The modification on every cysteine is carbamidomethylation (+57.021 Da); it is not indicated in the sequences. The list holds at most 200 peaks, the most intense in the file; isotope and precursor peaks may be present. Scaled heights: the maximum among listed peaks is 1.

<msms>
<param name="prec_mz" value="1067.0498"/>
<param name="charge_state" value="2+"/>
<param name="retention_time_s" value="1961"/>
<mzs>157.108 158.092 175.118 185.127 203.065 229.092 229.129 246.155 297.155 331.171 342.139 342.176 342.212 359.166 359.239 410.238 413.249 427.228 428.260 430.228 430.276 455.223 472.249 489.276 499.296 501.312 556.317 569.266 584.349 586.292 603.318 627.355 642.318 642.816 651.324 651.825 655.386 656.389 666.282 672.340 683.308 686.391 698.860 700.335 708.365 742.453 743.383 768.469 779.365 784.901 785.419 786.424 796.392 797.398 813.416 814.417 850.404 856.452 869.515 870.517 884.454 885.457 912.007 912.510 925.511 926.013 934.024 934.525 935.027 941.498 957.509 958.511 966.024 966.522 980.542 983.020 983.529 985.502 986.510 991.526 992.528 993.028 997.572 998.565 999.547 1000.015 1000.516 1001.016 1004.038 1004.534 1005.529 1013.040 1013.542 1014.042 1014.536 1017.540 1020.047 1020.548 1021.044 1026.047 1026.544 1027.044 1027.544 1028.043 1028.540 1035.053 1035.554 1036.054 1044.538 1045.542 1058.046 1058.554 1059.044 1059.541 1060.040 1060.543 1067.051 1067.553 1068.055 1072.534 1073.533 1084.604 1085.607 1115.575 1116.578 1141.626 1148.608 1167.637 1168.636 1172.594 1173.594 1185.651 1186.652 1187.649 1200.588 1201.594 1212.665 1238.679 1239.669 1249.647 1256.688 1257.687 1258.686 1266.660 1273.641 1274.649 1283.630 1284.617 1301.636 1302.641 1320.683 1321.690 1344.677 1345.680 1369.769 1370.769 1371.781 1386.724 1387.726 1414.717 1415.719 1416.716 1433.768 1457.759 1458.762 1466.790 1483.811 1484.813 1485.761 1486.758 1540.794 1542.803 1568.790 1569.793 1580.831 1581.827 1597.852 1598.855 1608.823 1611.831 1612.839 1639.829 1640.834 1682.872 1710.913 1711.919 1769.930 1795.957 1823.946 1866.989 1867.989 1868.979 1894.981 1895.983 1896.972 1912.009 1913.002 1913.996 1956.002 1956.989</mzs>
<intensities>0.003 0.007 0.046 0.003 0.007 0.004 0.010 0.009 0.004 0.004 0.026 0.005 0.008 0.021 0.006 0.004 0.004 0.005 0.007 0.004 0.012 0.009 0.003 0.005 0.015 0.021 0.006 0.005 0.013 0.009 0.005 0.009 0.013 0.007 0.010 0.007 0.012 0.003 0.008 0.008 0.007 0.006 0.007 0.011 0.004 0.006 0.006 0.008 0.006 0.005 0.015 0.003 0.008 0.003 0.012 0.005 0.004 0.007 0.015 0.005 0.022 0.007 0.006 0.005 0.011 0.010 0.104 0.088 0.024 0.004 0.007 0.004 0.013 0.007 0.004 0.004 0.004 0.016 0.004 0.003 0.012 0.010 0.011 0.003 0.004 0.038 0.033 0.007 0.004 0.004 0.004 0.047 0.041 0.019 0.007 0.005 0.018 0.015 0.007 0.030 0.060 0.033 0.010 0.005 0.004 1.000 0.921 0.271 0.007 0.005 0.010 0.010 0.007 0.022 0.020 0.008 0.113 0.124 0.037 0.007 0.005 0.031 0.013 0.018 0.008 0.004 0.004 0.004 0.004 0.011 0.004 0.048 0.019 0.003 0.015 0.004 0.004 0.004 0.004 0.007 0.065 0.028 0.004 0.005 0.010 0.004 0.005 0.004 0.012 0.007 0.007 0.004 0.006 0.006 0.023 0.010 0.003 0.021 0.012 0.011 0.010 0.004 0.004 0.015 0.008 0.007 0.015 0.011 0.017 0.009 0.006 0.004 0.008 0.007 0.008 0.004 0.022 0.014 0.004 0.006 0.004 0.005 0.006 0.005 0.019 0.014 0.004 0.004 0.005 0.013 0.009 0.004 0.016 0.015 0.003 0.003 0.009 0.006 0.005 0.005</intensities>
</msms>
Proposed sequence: SDRINNLATSQTLAM[Oxidation]AALAR
Confidence in the match: 0.90
Other possibilities: nothing close
Modifications: oxidation on M15; Formula: C87H153N29O31S; Calculated monoisotopic mass: 2132.1008 Da; Mass error: -7.4 ppm; Cleavages seen: 18 of 19; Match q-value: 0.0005; Protein's organism: Flavobacterium johnsoniae; Precursor neutral mass: 2132.085 Da; Cleavage: one end was not made by the enzyme
Marked peaks: 175.118 y(1) +R, 246.155 y(2) +A, 359.239 y(3) +L, 430.276 y(4) +A, 501.312 y(5) +A, 1148.608 y(11), 1249.647 y(12) +T, 1320.683 y(13) +A, 1433.768 y(14) +L, 966.024 y(18)^2, 203.065 b(2) +SD, 359.166 b(3) +R, 472.249 b(4) +I, 586.292 b(5) +N, 700.335 b(6) +N, 813.416 b(7) +L, 884.454 b(8) +A, 985.502 b(9) +T, 1072.534 b(10) +S, 1200.588 b(11) +Q, 1301.636 b(12) +T, 651.324 b(12)^2, 1414.717 b(13) +L, 1485.761 b(14) +A, 743.383 b(14)^2, 157.108 y(1)-18, 158.092 y(1)-17, 229.129 y(2)-17, 342.212 y(3)-17, 413.249 y(4)-17, 584.349 y(6)-64, 655.386 y(7)-64, 768.469 y(8)-64, 869.515 y(9)-64, 997.572 y(10)-64, 1044.538 y(10)-17, 1084.604 y(11)-64, 1185.651 y(12)-64, 1256.688 y(13)-64, 1369.769 y(14)-64, 1483.811 y(15)-64, 1597.852 y(16)-64, 934.024 y(18)-64^2, 957.509 y(18)-17^2, 342.139 b(3)-17, 455.223 b(4)-17, 569.266 b(5)-17, 683.308 b(6)-17, 796.392 b(7)-17, 1283.630 b(12)-18, 1284.617 b(12)-17, 642.318 b(12)-18^2, 698.860 b(13)-18^2, 1568.790 b(15)-64, 1639.829 b(16)-64, 1823.946 b(18)-64, 1894.981 b(19)-64, 331.171 a(3), 672.340 a(6), 785.419 a(7), 1172.594 a(11), 1273.641 a(12), 1386.724 a(13), 1457.759 a(14), 1035.053 precursor-64^2, 1058.046 precursor-18^2, 1067.051 precursor^2, 642.816 b(12)-18^2 iso1, 651.825 b(12)^2 iso1, 656.389 y(7)-64 iso1, 786.424 a(7) iso1, 797.398 b(7)-17 iso1, 814.417 b(7) iso1, 870.517 y(9)-64 iso1, 885.457 b(8) iso1, 934.525 y(18)-64^2 iso1, 935.027 y(18)-64^2 iso2, 966.522 y(18)^2 iso1, 986.510 b(9) iso1, 1035.554 precursor-64^2 iso1, 1036.054 precursor-64^2 iso2, 1045.542 y(10)-17 iso1, 1058.554 precursor-18^2 iso1, 1067.553 precursor^2 iso1, 1068.055 precursor^2 iso2, 1073.533 b(10) iso1, 1085.607 y(11)-64 iso1, 1173.594 a(11) iso1, 1186.652 y(12)-64 iso1, 1187.649 y(12)-64 iso2, 1201.594 b(11) iso1, 1257.687 y(13)-64 iso1, 1258.686 y(13)-64 iso2, 1274.649 a(12) iso1, 1302.641 b(12) iso1, 1321.690 y(13) iso1, 1370.769 y(14)-64 iso1, 1371.781 y(14)-64 iso2, 1387.726 a(13) iso1, 1415.719 b(13) iso1, 1416.716 b(13) iso2, 1458.762 a(14) iso1, 1484.813 y(15)-64 iso1, 1486.758 b(14) iso1, 1569.793 b(15)-64 iso1, 1598.855 y(16)-64 iso1, 1640.834 b(16)-64 iso1, 1895.983 b(19)-64 iso1, 1896.972 b(19)-64 iso2

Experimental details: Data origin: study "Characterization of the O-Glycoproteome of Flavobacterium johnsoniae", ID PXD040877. The origin of the sample is Flavobacterium johnsoniae UW101. The sample: strain: UW101; material: soluble fraction; extract: SDS-PAGE gel bands, trypsin digest. Proteins were digested with trypsin. Acquired on Orbitrap Fusion Lumos.